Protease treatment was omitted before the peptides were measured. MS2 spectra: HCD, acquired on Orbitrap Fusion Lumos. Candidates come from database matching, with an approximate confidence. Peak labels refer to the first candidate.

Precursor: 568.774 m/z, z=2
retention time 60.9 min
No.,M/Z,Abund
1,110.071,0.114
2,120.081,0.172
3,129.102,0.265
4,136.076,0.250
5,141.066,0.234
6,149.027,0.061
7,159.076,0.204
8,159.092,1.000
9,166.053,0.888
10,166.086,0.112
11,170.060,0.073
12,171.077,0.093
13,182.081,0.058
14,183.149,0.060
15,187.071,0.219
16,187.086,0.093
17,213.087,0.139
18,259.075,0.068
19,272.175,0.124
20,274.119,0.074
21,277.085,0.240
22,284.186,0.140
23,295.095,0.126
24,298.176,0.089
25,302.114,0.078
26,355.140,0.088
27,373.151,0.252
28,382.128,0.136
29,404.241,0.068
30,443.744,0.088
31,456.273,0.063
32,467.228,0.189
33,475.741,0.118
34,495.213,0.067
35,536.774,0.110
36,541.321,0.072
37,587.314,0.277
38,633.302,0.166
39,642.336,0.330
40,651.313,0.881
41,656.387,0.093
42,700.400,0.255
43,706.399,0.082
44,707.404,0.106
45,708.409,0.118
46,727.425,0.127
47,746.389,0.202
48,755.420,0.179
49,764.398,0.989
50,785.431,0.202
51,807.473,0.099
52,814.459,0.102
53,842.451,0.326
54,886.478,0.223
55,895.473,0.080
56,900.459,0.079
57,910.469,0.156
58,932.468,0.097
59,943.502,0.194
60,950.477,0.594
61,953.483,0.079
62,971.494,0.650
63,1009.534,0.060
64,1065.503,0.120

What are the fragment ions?
| m/z | ion |
|---|---|
| 166.05 | y1 |
| 295.10 | y2 |
| 382.13 | y3 |
| 495.21 | y4 |
| 651.31 | y5 |
| 764.40 | y6 |
| 950.48 | y7 |
| 475.74 | y7++ |
| 1065.50 | y8 |
| 187.07 | b2 |
| 373.15 | b3 |
| 642.34 | b5 |
| 755.42 | b6 |
| 842.45 | b7 |
| 971.49 | b8 |
| 277.09 | y2-H2O |
| 587.31 | y5-CH4SO |
| 633.30 | y5-H2O |
| 700.40 | y6-CH4SO |
| 746.39 | y6-H2O |
| 886.48 | y7-CH4SO |
| 932.47 | y7-H2O |
| 443.74 | y7-CH4SO++ |
| 467.23 | y7-NH3++ |
| 355.14 | b3-H2O |
| 953.48 | b8-H2O |
| 159.08 | a2 |
| 727.43 | a6 |
| 814.46 | a7 |
| 943.50 | a8 |
| 536.77 | precursor-CH4SO++ |
| 274.12 | internal DW-CO |
| 302.11 | internal DW |
| 456.27 | internal WIR |
| 159.09 | imm W |

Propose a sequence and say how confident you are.
ADWIRISEM[+15.9949], 99%

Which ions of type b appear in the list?
b2, b3, b5, b6, b7 and b8.